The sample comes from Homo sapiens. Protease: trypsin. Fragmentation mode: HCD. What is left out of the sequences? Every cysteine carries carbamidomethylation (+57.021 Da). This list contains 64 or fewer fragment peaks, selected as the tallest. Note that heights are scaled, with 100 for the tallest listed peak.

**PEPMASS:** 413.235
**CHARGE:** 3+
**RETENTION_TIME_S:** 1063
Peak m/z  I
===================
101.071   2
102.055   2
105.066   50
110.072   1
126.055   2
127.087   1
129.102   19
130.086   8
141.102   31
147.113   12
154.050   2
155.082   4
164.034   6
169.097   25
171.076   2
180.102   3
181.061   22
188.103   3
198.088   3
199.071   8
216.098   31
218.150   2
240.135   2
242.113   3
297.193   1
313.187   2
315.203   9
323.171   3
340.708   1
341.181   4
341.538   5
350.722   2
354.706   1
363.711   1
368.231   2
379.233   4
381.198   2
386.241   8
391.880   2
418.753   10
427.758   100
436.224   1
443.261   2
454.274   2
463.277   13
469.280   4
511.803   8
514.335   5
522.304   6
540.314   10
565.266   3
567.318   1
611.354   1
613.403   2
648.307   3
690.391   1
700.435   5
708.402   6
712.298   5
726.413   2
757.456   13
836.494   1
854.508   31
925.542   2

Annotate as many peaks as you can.
ion	m/z
y1	147.113
y2	218.150
y3	315.203
y4	386.241
y5	514.335
y6	613.403
y7	700.435
y7++	350.722
y8	757.456
y8++	379.233
y9	854.508
y9++	427.758
y10	925.542
y10++	463.277
y11++	511.803
y11+++	341.538
b2	216.098
y1-H2O	129.102
y1-NH3	130.086
y3-H2O	297.193
y4-H2O	368.231
y9-H2O	836.494
y9-H2O++	418.753
y10-H2O++	454.274
y12-NH3++	567.318
b2-H2O	198.088
b2-NH3	199.071
a2	188.103
internal PG-CO	127.087
internal PA-CO	141.102
internal PG	155.082
internal PA	169.097
internal APA	240.135
internal PGS	242.113
internal PAPG	323.171
internal PGSV	341.181
internal PGSVK	469.280
internal PGSVKA	540.314
imm. Q	101.071

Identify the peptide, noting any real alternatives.
1. SQPAPGSVKAPAK	confident